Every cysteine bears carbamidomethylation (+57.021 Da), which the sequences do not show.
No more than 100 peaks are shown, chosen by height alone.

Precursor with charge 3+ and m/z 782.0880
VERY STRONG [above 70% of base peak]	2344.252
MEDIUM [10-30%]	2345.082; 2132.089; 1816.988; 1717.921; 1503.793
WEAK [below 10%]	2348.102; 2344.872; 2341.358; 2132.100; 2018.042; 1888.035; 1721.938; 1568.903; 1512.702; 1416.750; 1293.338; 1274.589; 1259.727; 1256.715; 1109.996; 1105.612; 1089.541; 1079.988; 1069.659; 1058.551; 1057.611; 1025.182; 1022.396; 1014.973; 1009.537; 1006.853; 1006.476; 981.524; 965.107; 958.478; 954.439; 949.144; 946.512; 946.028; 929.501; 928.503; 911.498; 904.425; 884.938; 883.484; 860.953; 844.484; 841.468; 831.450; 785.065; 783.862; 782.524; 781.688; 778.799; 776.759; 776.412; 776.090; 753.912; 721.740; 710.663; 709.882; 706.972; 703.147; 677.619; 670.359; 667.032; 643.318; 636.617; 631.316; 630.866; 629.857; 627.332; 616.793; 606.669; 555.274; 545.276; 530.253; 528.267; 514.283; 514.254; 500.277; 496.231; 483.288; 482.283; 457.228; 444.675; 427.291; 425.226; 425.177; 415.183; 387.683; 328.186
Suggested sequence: IVDEAVK[+86.0368]SCPTVQHVLVAHR [uncertain, 40%]
Labelled peaks: y_4 482.283, y_11 1256.715, y_12 1416.750, y_13 1503.793, y_14 1717.921, y_15 1816.988, y_16 1888.035, y_18 2132.089, b_3 328.186, b_4 457.228, b_5 528.267, b_6 627.332, b_7 841.468, b_8 928.503, b_17^2 981.524, p-H2O^3 776.090, p-NH3^3 776.412, p 2344.252, internal-VDEA 415.183

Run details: The analysed material came from Mus musculus. The sample: material: kidney. Protein cleavage by trypsin. The instrument in this experiment was timsTOF Pro. Fragment peaks have been charge-reduced to 1+ wherever their charge could be determined.